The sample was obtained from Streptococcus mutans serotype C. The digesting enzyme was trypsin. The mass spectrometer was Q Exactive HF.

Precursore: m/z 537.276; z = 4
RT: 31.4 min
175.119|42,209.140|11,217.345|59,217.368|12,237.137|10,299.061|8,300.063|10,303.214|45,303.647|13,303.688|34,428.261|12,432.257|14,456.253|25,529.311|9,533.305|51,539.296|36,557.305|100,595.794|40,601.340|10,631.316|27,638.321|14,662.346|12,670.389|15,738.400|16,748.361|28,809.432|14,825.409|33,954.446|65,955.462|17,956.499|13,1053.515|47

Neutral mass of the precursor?
2145.075 Da, where the mass equals 4 times (m/z − 1.00728).

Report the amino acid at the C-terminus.
R, arginine.

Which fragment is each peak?
175.119 (y1 +R) | 303.214 (y2 +K) | 432.257 (y3 +E) | 533.305 (y4 +T) | 662.346 (y5 +E) | 825.409 (y6 +Y) | 954.446 (y7 +E) | 1053.515 (y8 +V) | 595.794 (y9^2 +H) | 631.316 (y10^2 +A) | 456.253 (b4) | 557.305 (b5 +T) | 670.389 (b6 +I) | 539.296 (b5-18) | 428.261 (a4) | 529.311 (a5) | 209.140 (internal-HV-28) | 237.137 (internal-HV)

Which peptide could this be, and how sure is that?
1. ERGITINTAHVEYETEKR (confidence 0.99)

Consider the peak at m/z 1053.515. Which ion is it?
At m/z 1053.515: y8, corresponding to the last 8 residues (VEYETEKR), charge 1+.

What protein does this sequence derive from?
Elongation factor Tu (tuf, P72483), residues 61 to 78.